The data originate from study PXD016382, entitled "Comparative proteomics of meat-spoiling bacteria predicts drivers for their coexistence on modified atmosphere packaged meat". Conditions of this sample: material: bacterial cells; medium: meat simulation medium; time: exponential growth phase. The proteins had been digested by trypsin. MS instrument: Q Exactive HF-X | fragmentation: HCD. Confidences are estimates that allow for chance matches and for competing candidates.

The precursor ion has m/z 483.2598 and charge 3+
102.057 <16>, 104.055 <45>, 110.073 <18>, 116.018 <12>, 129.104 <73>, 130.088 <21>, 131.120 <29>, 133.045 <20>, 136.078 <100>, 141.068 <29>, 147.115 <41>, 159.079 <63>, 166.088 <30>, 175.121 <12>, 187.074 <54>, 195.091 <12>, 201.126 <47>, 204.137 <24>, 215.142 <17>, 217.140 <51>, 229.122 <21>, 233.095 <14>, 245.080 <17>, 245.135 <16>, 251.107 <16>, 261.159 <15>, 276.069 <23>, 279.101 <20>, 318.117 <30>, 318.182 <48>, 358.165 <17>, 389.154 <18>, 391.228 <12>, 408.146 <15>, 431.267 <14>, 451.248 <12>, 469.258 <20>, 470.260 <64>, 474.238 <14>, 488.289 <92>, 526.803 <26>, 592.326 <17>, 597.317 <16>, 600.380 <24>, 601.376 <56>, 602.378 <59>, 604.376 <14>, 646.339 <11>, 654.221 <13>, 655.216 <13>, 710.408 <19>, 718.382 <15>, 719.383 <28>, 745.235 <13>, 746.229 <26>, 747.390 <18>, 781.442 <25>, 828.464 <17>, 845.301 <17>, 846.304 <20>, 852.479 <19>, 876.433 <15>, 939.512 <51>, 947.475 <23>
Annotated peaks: y1 +K (147.12) | y5 (600.38) | y7 +NN (828.46) | b2 +YD (279.10) | b3 +E (408.15) | y1-H2O (129.10) | y1-NH3 (130.09) | a2 (251.11) | Imm-E (102.06) | Imm-Y (136.08)
Likeliest peptide: YDELVNNPDIKK, 0.90
Molecular formula: C64H102N16O22; Calculated monoisotopic mass: 1446.7355 Da; Explained intensity: 19%; Backbone bonds with an ion: 5 of 11; Protein's organism: Carnobacterium maltaromaticum; Measured neutral mass: 1446.758 Da; Order not shown by the fragments: Y1-D2, L4-V5, P8-K11
Likely also present: LC(cam)DLAETYHGAAK (3+), giving b3 (389.15) | y6 (646.34) | y7 (747.39) | y8 (876.43) | y9 (947.48)